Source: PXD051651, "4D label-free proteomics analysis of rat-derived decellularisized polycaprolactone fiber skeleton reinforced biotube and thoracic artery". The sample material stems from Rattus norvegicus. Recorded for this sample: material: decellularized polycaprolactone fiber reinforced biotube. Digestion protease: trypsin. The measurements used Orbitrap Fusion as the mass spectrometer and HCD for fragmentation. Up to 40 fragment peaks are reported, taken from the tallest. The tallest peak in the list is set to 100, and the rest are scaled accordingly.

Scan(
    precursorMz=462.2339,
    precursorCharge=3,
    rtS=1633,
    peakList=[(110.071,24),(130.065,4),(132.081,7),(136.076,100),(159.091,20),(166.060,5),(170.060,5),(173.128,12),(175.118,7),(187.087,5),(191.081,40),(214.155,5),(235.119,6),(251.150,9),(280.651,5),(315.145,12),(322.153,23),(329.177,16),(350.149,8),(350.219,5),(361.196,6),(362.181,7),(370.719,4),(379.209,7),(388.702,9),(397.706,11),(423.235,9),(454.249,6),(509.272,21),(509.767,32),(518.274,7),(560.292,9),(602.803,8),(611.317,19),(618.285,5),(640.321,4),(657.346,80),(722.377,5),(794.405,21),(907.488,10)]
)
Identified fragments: 175.12 y1+; 423.24 y3+; 560.29 y4+; 280.65 y4++; 657.35 y5+; 329.18 y5++; 794.41 y6+; 397.71 y6++; 907.49 y7+; 454.25 y7++; 518.27 y8++; 611.32 y9++; 350.15 b2+; 640.32 y5-NH3+; 388.70 y6-H2O++; 509.27 y8-H2O++; 509.77 y8-NH3++; 602.80 y9-NH3++; 322.15 a2+; 235.12 int HP; 251.15 int IH; 315.15 int WQ; 379.21 int QIH; 110.07 imm H; 136.08 imm Y; 159.09 imm W
Peptide: YWQIHPHTFR (99%)
Explained intensity: 81%
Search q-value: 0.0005
From protein: Decorin (Dcn, Q01129)
Organism: Rattus norvegicus
Residues whose order the peaks leave open: T8-F9